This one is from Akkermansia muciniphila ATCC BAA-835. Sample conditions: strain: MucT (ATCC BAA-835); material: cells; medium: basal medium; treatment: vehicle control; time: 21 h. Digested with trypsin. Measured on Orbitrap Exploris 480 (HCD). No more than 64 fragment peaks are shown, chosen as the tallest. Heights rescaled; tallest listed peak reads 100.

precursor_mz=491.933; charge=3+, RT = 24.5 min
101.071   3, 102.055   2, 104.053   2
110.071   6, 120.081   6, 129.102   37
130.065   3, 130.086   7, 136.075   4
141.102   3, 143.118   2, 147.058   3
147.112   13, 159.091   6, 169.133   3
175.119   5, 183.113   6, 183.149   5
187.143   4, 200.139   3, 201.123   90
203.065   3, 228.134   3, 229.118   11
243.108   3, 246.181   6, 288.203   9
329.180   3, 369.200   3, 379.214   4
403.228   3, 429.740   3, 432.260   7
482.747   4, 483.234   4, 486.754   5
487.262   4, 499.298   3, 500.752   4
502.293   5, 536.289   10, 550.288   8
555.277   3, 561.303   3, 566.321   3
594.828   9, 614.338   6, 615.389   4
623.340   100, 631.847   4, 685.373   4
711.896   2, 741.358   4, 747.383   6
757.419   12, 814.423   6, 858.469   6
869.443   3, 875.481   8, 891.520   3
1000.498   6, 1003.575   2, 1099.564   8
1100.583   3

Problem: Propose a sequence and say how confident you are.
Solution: DLGGGAKKWEWVK (0.99)

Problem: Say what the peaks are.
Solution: 623.340 y11++, 201.123 a2, 129.102 y1-H2O, 147.112 y1, 229.118 b2, 594.828 y10++, 875.481 y6, 130.086 y1-NH3, 432.260 y3, 747.383 y5, 159.091 Imm-W, 246.181 y2, 614.338 y11-H2O++, 502.293 y7++, 566.321 y9++, 561.303 y4, 200.139 int(AK), 243.108 int(GGGA), 228.134 int(LGG), 102.055 Imm-E, 1003.575 y7

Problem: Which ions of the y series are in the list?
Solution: y1, y2, y3, y4, y5, y6, y7, y9, y10 and y11.

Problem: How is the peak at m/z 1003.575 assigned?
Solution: Peak at m/z 1003.575, assigned y7: the last 7 residues (KKWEWVK), charge 1+.